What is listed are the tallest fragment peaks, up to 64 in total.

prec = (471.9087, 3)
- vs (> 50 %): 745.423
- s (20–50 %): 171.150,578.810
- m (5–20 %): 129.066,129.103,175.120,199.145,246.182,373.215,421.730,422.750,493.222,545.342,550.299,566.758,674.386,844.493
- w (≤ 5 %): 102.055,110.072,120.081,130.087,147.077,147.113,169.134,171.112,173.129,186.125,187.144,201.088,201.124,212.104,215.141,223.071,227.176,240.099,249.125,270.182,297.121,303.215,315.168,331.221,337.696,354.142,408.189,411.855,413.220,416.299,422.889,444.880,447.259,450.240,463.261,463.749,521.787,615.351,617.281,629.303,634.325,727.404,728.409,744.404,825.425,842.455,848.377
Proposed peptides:
#1 EQGGVTPVGEERR - confident, 99%
Backbone bonds with an ion: 6 of 12; Source protein: Glycine--tRNA ligase beta subunit (glyS, Q72AU3); Protein positions: 209-221; Protein's organism: Nitratidesulfovibrio vulgaris; Precursor neutral mass: 1412.704 Da
Assignments: a1 (102.055), y1 (175.120), b2-H2O (240.099), b3-H2O (297.121), y2 (331.221), b4-H2O (354.142), y7-NH3++ (413.220), y7++ (421.730), y9++ (521.787), y10++ (550.299), y11++ (578.810), y5-NH3 (629.303), y12-NH3++ (634.325), y7 (842.455)
Likely also present: VVAEEIKR, 2+, precursor 472.29. Ions: b2 (199.145), b3 (270.182), y2 (303.215), y3 (416.299), y4 (545.342), y5 (674.386), y6 (745.423), y7 (844.493)

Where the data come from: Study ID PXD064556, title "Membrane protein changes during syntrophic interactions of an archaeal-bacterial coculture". Species in the dataset: Nitratidesulfovibrio vulgaris str. Hildenborough and Methanococcus maripaludis S2. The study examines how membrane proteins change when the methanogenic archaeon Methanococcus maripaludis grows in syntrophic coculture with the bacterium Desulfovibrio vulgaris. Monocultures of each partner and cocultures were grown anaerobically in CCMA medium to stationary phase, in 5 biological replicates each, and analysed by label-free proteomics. enzyme=trypsin. Precursors were fragmented using HCD; instrument: Orbitrap Exploris 480.